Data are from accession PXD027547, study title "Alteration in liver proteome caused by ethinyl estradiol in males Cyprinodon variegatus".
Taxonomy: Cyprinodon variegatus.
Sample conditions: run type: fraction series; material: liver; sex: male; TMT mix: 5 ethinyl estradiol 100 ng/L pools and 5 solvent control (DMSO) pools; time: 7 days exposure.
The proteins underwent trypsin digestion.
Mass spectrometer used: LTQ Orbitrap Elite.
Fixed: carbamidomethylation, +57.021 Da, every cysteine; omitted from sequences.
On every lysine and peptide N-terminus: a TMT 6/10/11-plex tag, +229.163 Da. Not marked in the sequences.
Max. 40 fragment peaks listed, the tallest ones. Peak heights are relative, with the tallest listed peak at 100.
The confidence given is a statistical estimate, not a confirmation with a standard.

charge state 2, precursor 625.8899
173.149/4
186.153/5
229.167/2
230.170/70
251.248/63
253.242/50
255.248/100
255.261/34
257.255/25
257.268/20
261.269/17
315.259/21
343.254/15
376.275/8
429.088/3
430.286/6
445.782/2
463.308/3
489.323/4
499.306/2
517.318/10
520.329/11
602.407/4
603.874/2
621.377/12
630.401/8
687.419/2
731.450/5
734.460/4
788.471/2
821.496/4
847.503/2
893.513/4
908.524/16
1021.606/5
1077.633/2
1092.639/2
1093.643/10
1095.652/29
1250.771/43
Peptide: ISSLTGSK (99%)
Modifications: only the fixed ones | Elemental formula: C49[13C]8H101N11[15N]2O17 | Calculated mass: 1249.7647 Da | Precursor error: +0.4 ppm | Explained intensity: 40% | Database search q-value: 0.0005 | From protein: Prohibitin (A0A3Q2CXV3) | Residues: 115-122 | Order not fixed by the main ion series: none
What each peak is:
230.170  tag ion
315.259  a1
343.254  b1
376.275  y1
430.286  b2
463.308  y2
489.323  a3
499.306  b3-H2O
517.318  b3
520.329  y3
602.407  a4
621.377  y4
630.401  b4
731.450  b5
734.460  y5
788.471  b6
821.496  y6
908.524  y7
1250.771  precursor